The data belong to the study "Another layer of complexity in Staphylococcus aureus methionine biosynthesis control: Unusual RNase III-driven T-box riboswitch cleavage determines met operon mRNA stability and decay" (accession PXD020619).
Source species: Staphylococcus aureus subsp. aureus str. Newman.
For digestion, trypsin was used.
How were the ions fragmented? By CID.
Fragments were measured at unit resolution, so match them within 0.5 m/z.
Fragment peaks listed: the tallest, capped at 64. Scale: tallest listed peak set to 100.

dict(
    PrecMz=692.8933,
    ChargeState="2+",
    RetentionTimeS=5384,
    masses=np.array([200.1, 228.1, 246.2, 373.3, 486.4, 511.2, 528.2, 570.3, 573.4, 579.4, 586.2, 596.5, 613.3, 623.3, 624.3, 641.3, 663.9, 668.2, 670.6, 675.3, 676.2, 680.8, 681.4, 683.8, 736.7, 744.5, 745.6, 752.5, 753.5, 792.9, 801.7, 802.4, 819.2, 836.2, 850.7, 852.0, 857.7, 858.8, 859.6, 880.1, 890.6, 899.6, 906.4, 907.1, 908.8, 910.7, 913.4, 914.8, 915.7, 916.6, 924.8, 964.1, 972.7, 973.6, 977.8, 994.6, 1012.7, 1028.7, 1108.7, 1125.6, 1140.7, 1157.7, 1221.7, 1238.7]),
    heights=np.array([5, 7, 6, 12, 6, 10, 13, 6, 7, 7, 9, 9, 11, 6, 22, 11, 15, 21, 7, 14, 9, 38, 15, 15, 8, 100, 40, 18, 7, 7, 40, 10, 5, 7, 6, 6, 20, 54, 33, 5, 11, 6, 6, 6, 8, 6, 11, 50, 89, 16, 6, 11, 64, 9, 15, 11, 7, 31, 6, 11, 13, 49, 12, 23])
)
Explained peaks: 200.1 [a2], 228.1 [b2], 373.3 [y3], 486.4 [y4], 511.2 [b5-NH3], 528.2 [b5], 573.4 [y5], 579.4 [y11^2], 623.3 [b6-H2O], 624.3 [b6-NH3], 641.3 [b6], 681.4 [b7-NH3], 683.8 [parent-H2O^2], 744.5 [y7], 745.6 [y7 M+1], 857.7 [y8], 899.6 [b9], 914.8 [y9], 994.6 [b10-H2O], 1012.7 [b10], 1028.7 [y10], 1108.7 [b11-NH3], 1125.6 [b11], 1140.7 [y11-NH3], 1157.7 [y11], 1221.7 [b12-NH3], 1238.7 [b12]
Potential peptides:
1. [Carbamidomethyl]-GIENGIGNSILIK, probability 25%